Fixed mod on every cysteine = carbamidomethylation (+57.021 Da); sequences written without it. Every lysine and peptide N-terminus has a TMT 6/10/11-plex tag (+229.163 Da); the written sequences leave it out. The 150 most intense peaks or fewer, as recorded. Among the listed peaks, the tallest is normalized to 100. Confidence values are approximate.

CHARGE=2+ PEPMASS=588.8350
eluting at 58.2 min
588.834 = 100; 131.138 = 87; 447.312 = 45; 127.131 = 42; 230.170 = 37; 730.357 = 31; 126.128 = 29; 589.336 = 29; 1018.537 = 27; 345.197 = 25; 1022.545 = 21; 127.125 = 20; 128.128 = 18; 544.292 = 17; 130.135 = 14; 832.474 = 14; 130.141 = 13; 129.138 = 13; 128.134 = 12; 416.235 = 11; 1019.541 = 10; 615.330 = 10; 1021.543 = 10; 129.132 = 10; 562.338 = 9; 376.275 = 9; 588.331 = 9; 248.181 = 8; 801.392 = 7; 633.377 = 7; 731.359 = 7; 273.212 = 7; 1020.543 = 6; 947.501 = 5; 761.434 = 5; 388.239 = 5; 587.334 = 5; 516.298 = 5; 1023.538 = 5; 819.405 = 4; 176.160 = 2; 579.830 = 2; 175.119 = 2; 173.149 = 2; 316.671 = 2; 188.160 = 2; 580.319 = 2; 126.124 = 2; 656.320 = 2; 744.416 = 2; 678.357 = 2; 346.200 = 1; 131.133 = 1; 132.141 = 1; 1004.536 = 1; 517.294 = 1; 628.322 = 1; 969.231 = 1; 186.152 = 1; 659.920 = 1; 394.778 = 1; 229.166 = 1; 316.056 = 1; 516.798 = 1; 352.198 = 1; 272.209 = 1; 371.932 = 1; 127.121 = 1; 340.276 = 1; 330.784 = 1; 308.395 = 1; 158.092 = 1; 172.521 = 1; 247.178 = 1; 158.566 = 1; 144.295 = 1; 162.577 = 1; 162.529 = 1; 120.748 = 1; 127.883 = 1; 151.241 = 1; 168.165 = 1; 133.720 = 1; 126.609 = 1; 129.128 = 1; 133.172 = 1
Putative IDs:
  DAQADAK (confidence 0.99)
Mods: only the fixed ones | Precursor error: +0.2 ppm | Explained intensity: 81% | Organism: Homo sapiens | Measured neutral mass: 1175.655 Da | Residues the ladder does not order: none
Marked peaks:
- tag reporter, 126.12
- tag reporter, 126.13
- tag reporter, 127.12
- tag reporter, 127.13
- tag reporter, 127.13
- tag reporter, 128.13
- tag reporter, 128.13
- tag reporter, 129.13
- tag reporter, 129.13
- tag reporter, 129.14
- tag reporter, 130.14
- tag reporter, 130.14
- tag reporter, 131.13
- tag reporter, 131.14
- tag reporter iso1, 132.14
- tag ion, 230.17
- b(1), 345.20
- b(1) iso1, 346.20
- y(1), 376.28
- a(2), 388.24
- b(2), 416.24
- y(2), 447.31
- a(3), 516.30
- b(3), 544.29
- y(3), 562.34
- precursor-H2O²⁺, 579.83
- precursor-NH3²⁺, 580.32
- a(4), 587.33
- precursor²⁺, 588.83
- precursor²⁺ iso1, 589.34
- b(4), 615.33
- y(4), 633.38
- b(5), 730.36
- b(5) iso1, 731.36
- y(5), 761.43
- b(6), 801.39
- y(6), 832.47

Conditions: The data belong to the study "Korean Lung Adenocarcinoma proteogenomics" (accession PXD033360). The material is from Homo sapiens. The sample: material: lung tissue; clinical group: never-smoker lung adenocarcinoma without EGFR or ALK alteration; extract: tryptic peptides, high-pH reversed-phase fraction, global proteome; fraction: 12. Enzyme used for proteolysis: trypsin. Data were collected with HCD fragmentation on Q Exactive.